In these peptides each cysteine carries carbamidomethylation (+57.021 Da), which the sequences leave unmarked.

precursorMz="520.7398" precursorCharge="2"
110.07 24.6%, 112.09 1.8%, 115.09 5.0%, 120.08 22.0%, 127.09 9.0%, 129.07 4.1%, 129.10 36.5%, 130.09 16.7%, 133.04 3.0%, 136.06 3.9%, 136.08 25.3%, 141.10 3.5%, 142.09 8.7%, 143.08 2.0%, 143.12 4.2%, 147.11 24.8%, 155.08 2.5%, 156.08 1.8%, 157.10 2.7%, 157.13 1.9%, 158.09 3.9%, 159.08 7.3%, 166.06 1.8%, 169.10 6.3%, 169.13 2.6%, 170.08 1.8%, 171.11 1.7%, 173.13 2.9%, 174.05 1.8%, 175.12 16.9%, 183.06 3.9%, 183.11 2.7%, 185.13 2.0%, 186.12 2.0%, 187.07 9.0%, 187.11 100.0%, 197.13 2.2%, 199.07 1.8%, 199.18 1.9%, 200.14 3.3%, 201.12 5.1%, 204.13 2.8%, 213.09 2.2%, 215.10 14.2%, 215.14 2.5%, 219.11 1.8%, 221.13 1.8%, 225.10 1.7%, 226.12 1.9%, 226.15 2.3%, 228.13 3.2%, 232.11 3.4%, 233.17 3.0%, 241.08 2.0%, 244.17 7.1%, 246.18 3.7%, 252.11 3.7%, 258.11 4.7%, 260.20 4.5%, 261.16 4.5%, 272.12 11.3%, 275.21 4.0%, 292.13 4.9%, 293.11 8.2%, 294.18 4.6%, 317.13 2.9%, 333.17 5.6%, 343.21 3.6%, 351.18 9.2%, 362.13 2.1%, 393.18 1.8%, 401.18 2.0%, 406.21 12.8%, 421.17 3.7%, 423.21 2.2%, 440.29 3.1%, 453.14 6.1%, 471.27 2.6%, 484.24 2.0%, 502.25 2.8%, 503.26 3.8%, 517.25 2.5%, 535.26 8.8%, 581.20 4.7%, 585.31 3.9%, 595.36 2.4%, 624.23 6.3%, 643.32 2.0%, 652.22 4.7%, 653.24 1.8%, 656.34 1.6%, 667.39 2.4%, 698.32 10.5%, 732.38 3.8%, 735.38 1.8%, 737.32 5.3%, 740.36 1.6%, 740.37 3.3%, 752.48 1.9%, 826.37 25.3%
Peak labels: a(2) = 187.11, y(1)-H2O = 129.10, y(7) = 826.37, Imm-Y = 136.08, y(1) = 147.11, y(1)-NH3 = 130.09, b(2) = 215.10, y(3) = 406.21, b(3) = 272.12, y(5) = 698.32, y(4) = 535.26, internal YEC = 453.14, internal GAY = 292.13, y(2) = 246.18, internal GAYE = 421.17, internal VGA = 228.13, Imm-C(cam) = 133.04, y(4)-H2O = 517.25
What it could be:
#1 DVGAYECVK (firm, 99%)
Elemental formula: C44H69N11O16S
Calculated mass: 1039.4644 Da
Precursor mass error: +0.6 ppm
Bonds covered: 7 of 8
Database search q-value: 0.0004
Neutral mass: 1039.465 Da
Stretches of unproven order: D1-V2

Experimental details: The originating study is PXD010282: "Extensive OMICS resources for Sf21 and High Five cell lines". The study covers Spodoptera frugiperda and Trichoplusia ni. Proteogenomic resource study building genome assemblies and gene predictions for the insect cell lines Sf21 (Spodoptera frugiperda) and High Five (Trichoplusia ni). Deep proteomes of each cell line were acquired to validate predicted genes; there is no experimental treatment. Sample conditions: strain: Sf21; material: cells; extract: tryptic peptides, high pH reversed-phase prefractionated; method: MaxQuant Andromeda peak list, HCD FTMS. Digested with trypsin. The software merged each recognised isotope cluster into one peak at charge 1.